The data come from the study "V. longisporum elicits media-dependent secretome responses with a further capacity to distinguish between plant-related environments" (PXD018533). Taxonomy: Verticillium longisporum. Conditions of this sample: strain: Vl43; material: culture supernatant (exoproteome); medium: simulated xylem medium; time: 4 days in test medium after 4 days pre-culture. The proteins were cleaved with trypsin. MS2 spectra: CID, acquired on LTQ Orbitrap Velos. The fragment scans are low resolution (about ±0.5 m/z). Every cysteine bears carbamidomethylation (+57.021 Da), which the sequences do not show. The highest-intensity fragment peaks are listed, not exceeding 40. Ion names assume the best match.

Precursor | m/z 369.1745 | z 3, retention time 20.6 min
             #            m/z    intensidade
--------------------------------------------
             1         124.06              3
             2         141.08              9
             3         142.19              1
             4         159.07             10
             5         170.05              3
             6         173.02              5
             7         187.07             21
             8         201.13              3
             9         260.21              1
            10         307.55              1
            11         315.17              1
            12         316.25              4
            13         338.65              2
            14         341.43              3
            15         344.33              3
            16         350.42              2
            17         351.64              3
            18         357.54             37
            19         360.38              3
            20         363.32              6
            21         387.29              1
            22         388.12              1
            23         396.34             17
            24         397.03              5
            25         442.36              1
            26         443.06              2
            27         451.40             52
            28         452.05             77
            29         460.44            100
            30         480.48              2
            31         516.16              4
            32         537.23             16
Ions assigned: 316.25 is y5 2+ | 396.34 is y6 2+ +C | 460.44 is y7 2+ +Q | 187.07 is b2 +GE | 451.40 is y7-H2O 2+ | 159.07 is a2 | 363.32 is precursor-H2O 3+
Possible sequences:
1. GEQCSFHLK	0.99
Mods: only the fixed ones; Calculated monoisotopic mass: 1104.5022 Da; Precursor mass error: -0.5 ppm; Bond coverage: 3 of 8; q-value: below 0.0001